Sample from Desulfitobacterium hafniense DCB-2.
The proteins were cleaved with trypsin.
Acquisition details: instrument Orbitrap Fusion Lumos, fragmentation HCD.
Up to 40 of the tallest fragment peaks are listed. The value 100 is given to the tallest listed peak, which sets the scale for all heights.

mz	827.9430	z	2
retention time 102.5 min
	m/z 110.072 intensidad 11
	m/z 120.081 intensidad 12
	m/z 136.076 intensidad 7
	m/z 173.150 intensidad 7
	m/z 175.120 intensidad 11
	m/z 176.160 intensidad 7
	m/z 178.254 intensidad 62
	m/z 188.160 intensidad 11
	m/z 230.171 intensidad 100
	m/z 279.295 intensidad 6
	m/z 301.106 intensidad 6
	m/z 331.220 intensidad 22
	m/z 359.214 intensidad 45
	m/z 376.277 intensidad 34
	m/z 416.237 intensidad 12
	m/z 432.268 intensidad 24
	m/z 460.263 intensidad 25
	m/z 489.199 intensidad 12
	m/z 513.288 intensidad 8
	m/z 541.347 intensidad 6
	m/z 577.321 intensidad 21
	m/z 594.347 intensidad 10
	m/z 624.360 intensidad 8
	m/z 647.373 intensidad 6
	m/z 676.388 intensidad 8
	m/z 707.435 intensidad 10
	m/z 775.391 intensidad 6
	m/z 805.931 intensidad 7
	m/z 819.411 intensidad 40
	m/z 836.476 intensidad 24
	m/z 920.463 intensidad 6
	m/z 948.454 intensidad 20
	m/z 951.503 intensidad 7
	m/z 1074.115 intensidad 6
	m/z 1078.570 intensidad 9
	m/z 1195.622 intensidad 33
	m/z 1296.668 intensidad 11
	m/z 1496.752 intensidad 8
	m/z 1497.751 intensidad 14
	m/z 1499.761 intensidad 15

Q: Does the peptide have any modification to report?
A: Yes, the peptide bears a TMT 6/10/11-plex tag on the N-terminus, dioxidation on W8 and a TMT 6/10/11-plex tag on K9.

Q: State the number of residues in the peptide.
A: It contains 9 residues.

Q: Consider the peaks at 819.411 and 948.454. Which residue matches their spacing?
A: Spacing 129.043 -> glutamate (E), residue mass 129.043.

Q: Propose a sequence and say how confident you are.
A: (tmt)-ETPFDELW(diox)K(tmt) (high, 90%)

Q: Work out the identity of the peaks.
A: 230.171 (tag ion) | 359.214 (b1) | 819.411 (b5) | 376.277 (y1) | 1195.622 (y7) | 460.263 (b2) | 432.268 (a2) | 836.476 (y4) | 331.220 (a1) | 577.321 (y2-NH3) | 948.454 (b6) | 120.081 (imm. F) | 489.199 (internal PFDE) | 1296.668 (y8) | 707.435 (y3) | 594.347 (y2) | 951.503 (y5) | 920.463 (a6)

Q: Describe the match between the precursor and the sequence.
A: The theoretical value, m/z 827.9401, yields a relative error of +3.5 ppm.